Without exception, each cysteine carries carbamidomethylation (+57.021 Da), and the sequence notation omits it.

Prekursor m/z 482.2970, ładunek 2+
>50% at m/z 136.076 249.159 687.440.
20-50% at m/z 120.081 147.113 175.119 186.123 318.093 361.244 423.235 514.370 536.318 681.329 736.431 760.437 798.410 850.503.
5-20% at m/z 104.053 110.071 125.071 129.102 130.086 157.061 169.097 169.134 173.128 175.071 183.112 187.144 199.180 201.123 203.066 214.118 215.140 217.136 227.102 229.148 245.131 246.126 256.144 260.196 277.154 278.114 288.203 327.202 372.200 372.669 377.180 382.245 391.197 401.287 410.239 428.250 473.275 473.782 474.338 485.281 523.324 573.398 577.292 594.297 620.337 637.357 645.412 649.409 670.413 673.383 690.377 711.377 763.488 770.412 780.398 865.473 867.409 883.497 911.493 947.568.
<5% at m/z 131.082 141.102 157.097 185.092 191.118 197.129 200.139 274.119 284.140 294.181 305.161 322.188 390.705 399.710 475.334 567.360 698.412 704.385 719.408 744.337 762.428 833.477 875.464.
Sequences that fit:
1. LYNVITLK: firm
PTMs: none
Molecular formula: C46H78N10O12
Calculated monoisotopic mass: 962.5801 Da
Mass error: -0.6 ppm
Backbone bonds with an ion: 6 of 7
Protein match: DNA topoisomerase 1 (topA, A0AB37MI84)
Taxon: Bacteroides intestinalis
Measured neutral mass: 962.579 Da
Order taken from the database: V4-I5
Peaks accounted for: 136.076 -> imm Y, 249.159 -> a2, 687.440 -> y6, 850.503 -> y7, 147.113 -> y1, 361.244 -> y3, 129.102 -> y1-H2O, 277.154 -> b2, 573.398 -> y5, 428.250 -> int(NVIT), 260.196 -> y2, 391.197 -> b3, 130.086 -> y1-NH3, 327.202 -> int(NVI), 473.782 -> precursor-NH3^2+, 377.180 -> int(YNV), 670.413 -> y6-NH3, 833.477 -> y7-NH3
Likely co-fragmented peptide: TNRIPESIITFR, 3+, precursor 482.94. Ions: 175.119 -> y1, 322.188 -> y2, 372.200 -> b3, 423.235 -> y3, 485.281 -> b4, 536.318 -> y4, 711.377 -> b6, 736.431 -> y6, 798.410 -> b7, 865.473 -> y7, 911.493 -> b8

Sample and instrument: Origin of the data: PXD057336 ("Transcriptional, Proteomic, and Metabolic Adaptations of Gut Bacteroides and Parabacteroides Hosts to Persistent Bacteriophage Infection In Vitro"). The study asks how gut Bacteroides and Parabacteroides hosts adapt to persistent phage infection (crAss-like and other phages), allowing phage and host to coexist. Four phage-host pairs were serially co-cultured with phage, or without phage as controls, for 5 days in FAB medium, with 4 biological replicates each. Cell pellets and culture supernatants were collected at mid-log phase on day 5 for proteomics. Protease: trypsin. Note that the data were acquired on Orbitrap Exploris 480 with HCD fragmentation.